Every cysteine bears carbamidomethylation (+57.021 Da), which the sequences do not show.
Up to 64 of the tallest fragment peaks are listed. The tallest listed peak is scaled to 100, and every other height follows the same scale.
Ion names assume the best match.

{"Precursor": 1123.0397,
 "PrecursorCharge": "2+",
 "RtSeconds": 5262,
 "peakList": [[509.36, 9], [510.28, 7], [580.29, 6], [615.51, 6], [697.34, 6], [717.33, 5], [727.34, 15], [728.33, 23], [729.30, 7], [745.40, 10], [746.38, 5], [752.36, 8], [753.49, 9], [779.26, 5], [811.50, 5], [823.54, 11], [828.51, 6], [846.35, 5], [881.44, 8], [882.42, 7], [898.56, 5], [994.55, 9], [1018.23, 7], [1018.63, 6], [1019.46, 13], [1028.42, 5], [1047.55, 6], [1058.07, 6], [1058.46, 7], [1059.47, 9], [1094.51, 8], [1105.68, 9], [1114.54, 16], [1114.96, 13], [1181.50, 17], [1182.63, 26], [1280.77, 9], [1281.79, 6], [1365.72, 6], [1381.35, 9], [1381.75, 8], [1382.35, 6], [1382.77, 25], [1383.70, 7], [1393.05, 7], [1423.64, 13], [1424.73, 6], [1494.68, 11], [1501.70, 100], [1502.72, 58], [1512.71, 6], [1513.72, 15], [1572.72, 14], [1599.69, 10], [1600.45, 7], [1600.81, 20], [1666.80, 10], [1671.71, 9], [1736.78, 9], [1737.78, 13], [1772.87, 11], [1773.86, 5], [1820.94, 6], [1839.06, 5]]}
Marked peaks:
509.36 y_4
580.29 y_5 +A
752.36 y_7 +TA
881.44 y_8 +E
1018.63 y_9 +H
1181.50 y_10 +Y
1280.77 y_11 +V
1381.35 y_12 +T
1512.71 y_13 +M
1599.69 y_14 +S
1736.78 b_17
1494.68 y_13-H2O
846.35 b_9-H2O
1114.96 prec-NH3++
1281.79 y_11 13C
Hits:
1. TGTLTTASMTVYHETAATFNK - probable
Chemical formula: C97H153N25O34S
Calculated mass: 2244.0732 Da
Precursor mass error: -3.7 ppm
Source protein: Plasma membrane ATPase (AB1Y20_014485, A0AB34IDV0)
Taxon: Prymnesium parvum
Observed mass: 2244.065 Da
Residues the ladder does not order: T1-A7, T15-A16, T18-K21

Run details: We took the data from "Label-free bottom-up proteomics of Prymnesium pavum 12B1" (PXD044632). Biological source: Prymnesium parvum. Experimental condition: strain: 12B1; material: lyophilized cell pellet; extract: tryptic peptides (urea/SDS lysate). Peptides were generated by digestion with trypsin. Peptides were fragmented with CID and the spectra were recorded on Orbitrap Fusion. MS2 resolution: low (0.5 m/z tolerance).